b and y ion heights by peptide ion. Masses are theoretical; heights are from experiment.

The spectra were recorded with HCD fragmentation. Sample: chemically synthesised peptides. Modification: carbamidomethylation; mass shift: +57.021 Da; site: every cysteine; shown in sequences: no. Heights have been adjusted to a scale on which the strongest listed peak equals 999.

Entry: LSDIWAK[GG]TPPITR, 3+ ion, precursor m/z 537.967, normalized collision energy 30
175.119 40 [y_1]
201.123 150 [b_2]
243.655 40 [y_4 2+]
276.167 20 [y_2]
292.182 400 [y_5 2+]
316.150 200 [b_3]
342.706 20 [y_6 2+]
389.251 30 [y_3]
429.234 70 [b_4]
463.775 70 [y_7 2+]
464.748 10 [b_7 2+]
486.303 360 [y_4]
499.293 60 [y_8 2+]
515.272 10 [b_8 2+]
583.356 999 [y_5]
592.333 120 [y_9 2+]
615.314 50 [b_5]
648.875 20 [y_10 2+]
684.404 310 [y_6]
686.351 60 [b_6]
706.388 30 [y_11 2+]
749.904 30 [y_12 2+]
926.542 70 [y_7]
928.489 20 [b_7]
997.579 80 [y_8]
1029.536 30 [b_8]
1183.658 10 [y_9]

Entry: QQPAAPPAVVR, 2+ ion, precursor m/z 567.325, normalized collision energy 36
175.119 80 [y_1]
257.124 90 [b_2]
271.176 20 [y_5 2+]
319.703 130 [y_6 2+]
439.266 20 [y_9 2+]
541.346 90 [y_5]
638.398 529 [y_6]
709.436 160 [y_7]
780.473 110 [y_8]
877.525 999 [y_9]

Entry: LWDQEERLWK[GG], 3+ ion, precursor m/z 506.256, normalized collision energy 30
261.156 999 [y_1]
300.171 829 [b_2]
415.198 140 [b_3]
423.235 40 [y_5 2+]
447.235 340 [y_2]
479.225 110 [b_7 2+]
487.756 20 [y_6 2+]
535.767 60 [b_8 2+]
551.786 70 [y_7 2+]
560.319 50 [y_3]
609.299 250 [y_8 2+]
628.807 90 [b_9 2+]
672.299 40 [b_5]
716.420 150 [y_4]
845.463 250 [y_5]
957.442 879 [b_7]
974.505 549 [y_6]
1070.526 130 [b_8]
1102.564 90 [y_7]
1217.591 70 [y_8]
1256.606 50 [b_9]

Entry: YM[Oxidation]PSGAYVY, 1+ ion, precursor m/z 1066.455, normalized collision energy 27
281.150 20 [y_2]
311.106 270 [b_2]
444.213 20 [y_3]
495.191 60 [b_4]
552.212 60 [b_5]
623.249 310 [b_6]
756.356 999 [y_7]
786.313 280 [b_7]
885.381 210 [b_8]
903.392 10 [y_8]

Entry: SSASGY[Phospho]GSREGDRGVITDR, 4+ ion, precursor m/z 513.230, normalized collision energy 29
175.071 100 [b_2]
175.119 50 [y_1]
408.738 30 [y_7 2+]
473.243 30 [y_13 3+]
494.762 30 [y_9 2+]
554.253 30 [y_14 3+]
573.260 290 [y_15 3+]
602.271 939 [y_16 3+]
625.950 999 [y_17 3+]
654.960 160 [y_18 3+]
660.367 10 [y_6]

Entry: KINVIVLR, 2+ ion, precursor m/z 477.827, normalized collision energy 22
175.119 107 [y_1]
242.186 186 [b_2]
288.203 40 [y_2]
356.229 40 [b_3]
387.271 93 [y_3]
413.779 40 [y_7 2+]
455.298 107 [b_4]
500.355 320 [y_4]
568.382 40 [b_5]
599.424 173 [y_5]
667.450 27 [b_6]
713.467 999 [y_6]
780.534 53 [b_7]
826.551 706 [y_7]

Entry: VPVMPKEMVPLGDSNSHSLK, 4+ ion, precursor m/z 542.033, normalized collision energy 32
147.113 140 [y_1]
197.128 340 [b_2]
242.648 30 [y_4 2+]
260.197 40 [y_2]
296.197 70 [b_3]
343.185 20 [y_6 2+]
347.229 60 [y_3]
385.532 300 [y_11 3+]
386.701 80 [y_7 2+]
391.217 40 [b_7 2+]
427.237 70 [b_4]
444.215 20 [y_8 2+]
456.738 170 [b_8 2+]
472.725 210 [y_9 2+]
484.288 70 [y_4]
506.272 60 [b_9 2+]
529.267 170 [y_10 2+]
571.320 90 [y_5]
577.794 999 [y_11 2+]
580.298 60 [y_16 3+]
623.978 60 [y_17 3+]
627.328 60 [y_12 2+]
657.001 20 [y_18 3+]
685.363 60 [y_6]
689.352 70 [y_19 3+]
772.395 130 [y_7]
781.428 50 [b_7]
821.417 20 [y_15 2+]
869.943 90 [y_16 2+]
887.422 50 [y_8]
912.468 250 [b_8]
935.464 40 [y_17 2+]
944.443 529 [y_9]
1011.537 60 [b_9]
1057.527 170 [y_10]
1154.580 160 [y_11]

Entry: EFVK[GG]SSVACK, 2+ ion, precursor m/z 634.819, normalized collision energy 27
147.113 110 [y_1]
277.118 300 [b_2]
307.143 220 [y_2]
376.187 50 [b_3]
378.181 290 [y_3]
447.229 290 [y_7 2+]
477.249 70 [y_4]
496.763 539 [y_8 2+]
564.281 230 [y_5]
570.298 130 [y_9 2+]
618.325 80 [b_4]
651.313 999 [y_6]
705.357 20 [b_5]
891.457 30 [b_7]
893.451 609 [y_7]
962.494 30 [b_8]
992.519 280 [y_8]
1122.525 30 [b_9]

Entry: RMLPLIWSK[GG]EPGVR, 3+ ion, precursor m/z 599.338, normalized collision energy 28
175.119 70 [y_1]
201.120 10 [b_3 2+]
214.634 20 [y_4 2+]
249.646 50 [b_4 2+]
331.209 20 [y_3]
362.731 30 [b_6 2+]
400.225 80 [y_6 2+]
401.233 140 [b_3]
428.262 470 [y_4]
443.741 180 [y_7 2+]
455.770 50 [b_7 2+]
536.780 360 [y_8 2+]
557.304 280 [y_5]
593.322 160 [y_9 2+]
611.370 589 [b_5]
620.355 30 [b_9 2+]
684.876 50 [b_10 2+]
698.391 20 [y_11 2+]
724.454 999 [b_6]
799.442 240 [y_6]
811.448 20 [b_13 2+]
886.474 509 [y_7]
910.533 210 [b_7]
997.565 120 [b_8]
1072.553 370 [y_8]
1185.637 20 [y_9]

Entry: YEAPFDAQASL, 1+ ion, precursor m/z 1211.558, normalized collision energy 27
219.134 20 [y_2]
290.171 20 [y_3]
293.113 60 [b_2]
364.150 140 [b_3]
418.230 100 [y_4]
461.203 30 [b_4]
489.267 30 [y_5]
604.294 30 [y_6]
608.271 90 [b_5]
723.298 230 [b_6]
751.362 20 [y_7]
794.336 390 [b_7]
848.415 999 [y_8]
919.452 410 [y_9]
922.394 480 [b_8]
993.431 460 [b_9]
1080.463 140 [b_10]

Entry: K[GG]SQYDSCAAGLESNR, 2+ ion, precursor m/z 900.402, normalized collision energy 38
175.119 250 [y_1]
376.194 370 [y_3]
458.236 150 [b_3]
505.237 250 [y_4]
618.321 100 [y_5]
675.342 380 [y_6]
746.379 410 [y_7]
817.416 380 [y_8]
977.447 290 [y_9]
1064.479 999 [y_10]
1179.506 500 [y_11]
1342.569 609 [y_12]
1470.628 170 [y_13]
1557.660 300 [y_14]